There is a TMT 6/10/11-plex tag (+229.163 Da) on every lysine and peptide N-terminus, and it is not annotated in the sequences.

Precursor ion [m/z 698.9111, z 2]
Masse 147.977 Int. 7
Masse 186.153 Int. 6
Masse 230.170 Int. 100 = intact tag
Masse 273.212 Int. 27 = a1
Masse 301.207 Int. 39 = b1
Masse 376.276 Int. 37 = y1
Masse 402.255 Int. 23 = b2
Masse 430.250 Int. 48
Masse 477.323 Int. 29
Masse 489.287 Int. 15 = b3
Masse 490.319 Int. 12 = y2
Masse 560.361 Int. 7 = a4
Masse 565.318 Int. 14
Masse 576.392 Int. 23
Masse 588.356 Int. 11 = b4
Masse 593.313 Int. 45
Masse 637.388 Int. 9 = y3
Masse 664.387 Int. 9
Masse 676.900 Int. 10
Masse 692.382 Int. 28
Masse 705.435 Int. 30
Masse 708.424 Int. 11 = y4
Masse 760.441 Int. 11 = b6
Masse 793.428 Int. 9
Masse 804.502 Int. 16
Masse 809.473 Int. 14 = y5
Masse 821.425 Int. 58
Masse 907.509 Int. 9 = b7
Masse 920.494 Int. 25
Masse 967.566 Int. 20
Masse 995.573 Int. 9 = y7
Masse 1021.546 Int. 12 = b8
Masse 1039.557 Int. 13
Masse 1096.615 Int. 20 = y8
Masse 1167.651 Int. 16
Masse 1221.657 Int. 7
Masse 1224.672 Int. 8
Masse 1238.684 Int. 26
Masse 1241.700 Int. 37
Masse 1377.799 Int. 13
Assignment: ATSVTAFNK
Conf.: very strong
Alternatives: n/a
Mass error: -3.7 ppm
Explained intensity: 42%
Bonds covered: 8 of 8
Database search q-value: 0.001
Measured neutral mass: 1395.808 Da
Order not fixed by the main ion series: none

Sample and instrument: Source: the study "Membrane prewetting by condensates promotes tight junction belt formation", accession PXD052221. Sample origin: Canis lupus familiaris. Sample details: strain: MDCK-II. Proteolytic enzyme: trypsin. Which instrument? Orbitrap Fusion Lumos.